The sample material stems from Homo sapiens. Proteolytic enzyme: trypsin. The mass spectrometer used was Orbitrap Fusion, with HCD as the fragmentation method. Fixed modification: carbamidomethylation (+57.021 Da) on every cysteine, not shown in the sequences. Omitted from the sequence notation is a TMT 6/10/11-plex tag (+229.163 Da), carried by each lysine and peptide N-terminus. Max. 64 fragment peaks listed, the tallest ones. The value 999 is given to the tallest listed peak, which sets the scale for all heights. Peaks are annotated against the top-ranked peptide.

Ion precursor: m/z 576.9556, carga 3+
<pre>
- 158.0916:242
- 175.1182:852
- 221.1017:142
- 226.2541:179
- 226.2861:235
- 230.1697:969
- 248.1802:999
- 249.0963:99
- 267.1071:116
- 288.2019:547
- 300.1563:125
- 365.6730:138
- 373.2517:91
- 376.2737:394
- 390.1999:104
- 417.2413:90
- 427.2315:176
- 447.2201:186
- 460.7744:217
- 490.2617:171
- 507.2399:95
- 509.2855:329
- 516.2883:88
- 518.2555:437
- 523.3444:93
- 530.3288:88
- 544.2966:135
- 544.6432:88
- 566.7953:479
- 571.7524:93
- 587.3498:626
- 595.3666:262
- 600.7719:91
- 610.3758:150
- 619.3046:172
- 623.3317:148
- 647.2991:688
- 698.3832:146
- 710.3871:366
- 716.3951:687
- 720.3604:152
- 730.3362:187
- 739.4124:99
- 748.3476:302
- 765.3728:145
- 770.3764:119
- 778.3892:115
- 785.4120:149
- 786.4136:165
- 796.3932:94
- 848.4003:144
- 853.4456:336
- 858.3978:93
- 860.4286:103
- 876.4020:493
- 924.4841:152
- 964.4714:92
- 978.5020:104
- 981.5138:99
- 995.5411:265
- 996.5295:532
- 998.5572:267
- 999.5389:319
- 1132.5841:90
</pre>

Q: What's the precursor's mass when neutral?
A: The value is 1727.845 Da, the product of (m/z − 1.00728) and 3.

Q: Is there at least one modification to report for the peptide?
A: No modifications to list.

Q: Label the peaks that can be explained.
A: 175.1182 y1 | 288.2019 y2 | 417.2413 y3 | 530.3288 y4 | 587.3498 y5 | 716.3951 y6 | 853.4456 y7 | 427.2315 y7++ | 981.5138 y8 | 390.1999 b1 | 447.2201 b2 | 518.2555 b3 | 647.2991 b4 | 748.3476 b5 | 876.4020 b6 | 507.2399 b7++ | 571.7524 b8++ | 158.0916 y1-NH3 | 698.3832 y6-H2O | 964.4714 y8-NH3 | 730.3362 b5-H2O | 858.3978 b6-H2O | 490.2617 a3 | 619.3046 a4 | 249.0963 internal HE-H2O | 267.1071 internal HE | 300.1563 internal EGL | 230.1697 tag ion

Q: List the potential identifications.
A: CGAETQHEGLELR
Match confidence: 99%

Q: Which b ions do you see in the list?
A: b1, b2, b3, b4, b5, b6, b7 and b8.

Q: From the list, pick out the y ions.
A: y1, y2, y3, y4, y5, y6, y7 and y8.

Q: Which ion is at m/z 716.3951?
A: The ion observed at m/z 716.3951 is y6. It represents the last 6 residues (EGLELR), charge 1+.

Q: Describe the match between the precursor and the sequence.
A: That is an error of -0.8 ppm, since the calculated m/z is 576.9561.